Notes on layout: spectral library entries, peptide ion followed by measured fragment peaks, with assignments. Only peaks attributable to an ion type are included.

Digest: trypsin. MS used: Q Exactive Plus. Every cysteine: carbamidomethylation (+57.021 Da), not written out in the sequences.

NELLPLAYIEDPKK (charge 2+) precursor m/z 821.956
129.102 0.06 = y1-H2O
130.086 0.01 = y1-NH3
136.075 0.06 = Y immonium
147.112 0.02 = y1
183.149 0.03 = LP-CO internal
211.143 0.02 = LP internal
216.098 0.09 = a2
226.081 0.06 = b2-H2O
226.154 0.07 = PK internal
227.064 0.02 = b2-NH3
244.092 0.56 = b2
282.180 0.05 = PLA internal
329.181 0.10 = a3
339.165 0.07 = b3-H2O
340.148 0.05 = b3-NH3
348.189 0.01 = LAY internal
357.176 0.81 = b3
372.259 0.21 = y3
445.243 0.06 = PLAY internal
470.258 0.01 = b4
487.288 0.04 = y4
558.324 0.03 = PLAYI internal
616.330 0.02 = y5
687.371 0.04 = PLAYIE internal
729.408 0.05 = y6
892.475 0.08 = y7
963.510 0.09 = y8
1076.601 0.02 = y9
1155.629 0.03 = y10-H2O
1173.647 1.00 = y10
1286.727 0.17 = y11
1399.829 0.04 = y12
Match probability: 99%

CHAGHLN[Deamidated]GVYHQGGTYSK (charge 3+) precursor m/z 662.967
147.113 0.23 = y1
195.088 0.20 = GH internal
216.134 0.13 = y2-H2O
223.155 0.04 = HL-CO internal
234.144 0.40 = y2
251.151 0.06 = HL internal
266.125 0.38 = HQ internal
270.101 0.13 = a2
273.133 0.05 = YH-CO internal
280.086 0.05 = b2-H2O
298.096 1.00 = b2
301.129 0.11 = YH internal
308.172 0.04 = GHL internal
351.124 0.04 = b3-H2O
369.134 0.36 = b3
379.207 0.12 = AGHL internal
397.209 0.13 = y3
423.198 0.04 = GHLN[Deamidated] internal
424.678 0.11 = b8^2
426.155 0.10 = b4
429.188 0.04 = YHQ internal
439.213 0.06 = y8^2
520.747 0.06 = y9^2
535.220 0.13 = a5
555.273 0.06 = y5
563.212 0.26 = b5
594.288 0.05 = y6-H2O
598.788 0.06 = y11^2
612.297 0.44 = y6
648.302 0.12 = a6
676.297 0.17 = b6
688.303 0.04 = b12^2
722.346 0.17 = y7-H2O
723.335 0.30 = y7-NH3
740.358 0.28 = y7
786.839 0.06 = b15-H2O^2
791.327 0.18 = b7
845.406 0.04 = y16^2
848.344 0.11 = b8
877.416 0.38 = y8
912.374 0.06 = b17-NH3^2
919.419 0.11 = a9
947.418 0.19 = b9
1040.478 0.20 = y9
1082.479 0.04 = a10
1093.448 0.11 = b10-NH3
1110.484 0.20 = b10
1196.559 0.19 = y11
1311.592 0.28 = y12
1424.695 0.04 = y13
Match probability: 99%

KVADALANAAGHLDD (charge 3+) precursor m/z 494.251
110.072 0.80 = H immonium
134.044 0.18 = y1
158.092 0.18 = AN-CO internal
167.092 0.10 = GH-CO internal
186.087 0.25 = AN internal
195.087 0.52 = GH internal
200.175 0.08 = a2
223.154 0.06 = HL-CO internal
251.148 0.10 = HL internal
258.107 0.16 = ADA internal
266.124 0.57 = AGH internal
299.206 0.09 = b3
308.171 0.26 = GHL internal
337.161 0.09 = AAGH internal
371.191 0.25 = ADAL internal
379.207 0.24 = AGHL internal
396.223 0.07 = b4-H2O
414.235 0.17 = b4
457.275 0.17 = a5
467.260 0.08 = b5-H2O
485.272 0.93 = b5
499.213 0.32 = y4
556.236 0.53 = y5
570.359 0.31 = a6
580.339 0.07 = b6-H2O
598.355 1.00 = b6
609.266 0.05 = y6-H2O
627.272 0.50 = y6
641.396 0.08 = a7
669.390 0.45 = b7
698.311 0.31 = y7
783.435 0.23 = b8
795.329 0.08 = y8-NH3
812.354 0.24 = y8
866.362 0.17 = y9-NH3
Match probability: 99%